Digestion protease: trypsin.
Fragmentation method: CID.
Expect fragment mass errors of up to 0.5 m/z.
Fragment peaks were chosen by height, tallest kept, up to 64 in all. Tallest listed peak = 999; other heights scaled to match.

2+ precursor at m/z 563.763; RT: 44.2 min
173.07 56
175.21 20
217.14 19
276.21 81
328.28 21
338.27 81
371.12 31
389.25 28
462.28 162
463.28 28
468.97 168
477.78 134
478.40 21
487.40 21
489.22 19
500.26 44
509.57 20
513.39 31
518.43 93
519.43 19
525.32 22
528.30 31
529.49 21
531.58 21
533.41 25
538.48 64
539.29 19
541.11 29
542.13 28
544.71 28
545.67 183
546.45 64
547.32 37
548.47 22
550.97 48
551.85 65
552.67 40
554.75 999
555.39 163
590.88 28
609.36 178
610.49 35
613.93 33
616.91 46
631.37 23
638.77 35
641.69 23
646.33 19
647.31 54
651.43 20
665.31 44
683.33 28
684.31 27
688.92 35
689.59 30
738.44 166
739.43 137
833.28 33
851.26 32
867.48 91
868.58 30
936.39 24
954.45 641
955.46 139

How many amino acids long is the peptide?
Length: 9 residues.

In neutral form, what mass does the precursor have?
1125.511 Da = 2 × (m/z − 1.00728).

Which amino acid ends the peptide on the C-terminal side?
It is arginine (R).

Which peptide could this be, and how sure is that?
TASEEFWTR - 99%

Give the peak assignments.
173.07 [b2], 175.21 [y1], 276.21 [y2], 371.12 [b4-H2O], 389.25 [b4], 462.28 [y3], 463.28 [y3 isotope], 468.97 [y7-H2O^2+], 477.78 [y7^2+], 500.26 [b5-H2O], 518.43 [b5], 519.43 [b5 isotope], 554.75 [prec-H2O^2+], 609.36 [y4], 610.49 [y4 isotope], 647.31 [b6-H2O], 665.31 [b6], 738.44 [y5], 867.48 [y6], 868.58 [y6 isotope], 936.39 [y7-H2O], 954.45 [y7], 955.46 [y7 isotope]